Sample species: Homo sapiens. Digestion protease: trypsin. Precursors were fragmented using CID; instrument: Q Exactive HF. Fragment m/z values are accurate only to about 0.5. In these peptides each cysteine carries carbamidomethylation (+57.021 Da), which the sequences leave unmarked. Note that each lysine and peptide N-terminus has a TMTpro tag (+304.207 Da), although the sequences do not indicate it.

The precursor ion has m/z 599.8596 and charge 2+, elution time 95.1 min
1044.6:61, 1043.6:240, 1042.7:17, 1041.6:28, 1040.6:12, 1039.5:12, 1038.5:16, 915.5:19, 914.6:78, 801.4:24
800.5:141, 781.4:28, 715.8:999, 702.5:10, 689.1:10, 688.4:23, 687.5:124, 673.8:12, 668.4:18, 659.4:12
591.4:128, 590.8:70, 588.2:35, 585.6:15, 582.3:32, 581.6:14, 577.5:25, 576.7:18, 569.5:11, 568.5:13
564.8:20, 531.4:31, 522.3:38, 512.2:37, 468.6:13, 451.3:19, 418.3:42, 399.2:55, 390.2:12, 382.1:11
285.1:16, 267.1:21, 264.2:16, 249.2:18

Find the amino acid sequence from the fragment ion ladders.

The precursor appears at m/z 599.8596 with charge 2+; its neutral mass is 1197.705 Da.

For the y series, read from the C-terminus and start from water plus a proton (19.018):
y2 285.1: +266.1 = tentatively E + H, order unknown
y3 399.2: +114.1 = N
y4 512.2: +113.0 = L/I
y 781.4: +269.2 = tentatively L/I + R, order unknown
Gap between the last y ion and the whole peptide (MH+): 417.3 = L/I with the terminal +304.21

b series, read from the N-terminus, beginning at a proton (1.007):
b1 418.3: +417.3 = L/I with the terminal +304.21
b2 531.4: +113.1 = L/I
b3 588.2: +56.8 = G
b4 687.5: +99.3 = V
b5 800.5: +113.0 = L/I
b6 914.6: +114.1 = N
b7 1043.6: +129.0 = E
Gap from the last b ion to MH+ - H2O: 137.1 = H

The sequence assigned to this spectrum is IIGVINEH, and its computed mass is 1197.704 Da. Caveat: nothing in these steps tells L from I.

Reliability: very strong
Annotated peaks:
267.1 → y2-H2O
285.1 → y2
399.2 → y3
418.3 → b1
512.2 → y4
531.4 → b2
588.2 → b3
590.8 → p-H2O²⁺
687.5 → b4
688.4 → b4+i
781.4 → y7
800.5 → b5
801.4 → b5+i
914.6 → b6
915.5 → b6+i
1043.6 → b7
1044.6 → b7+i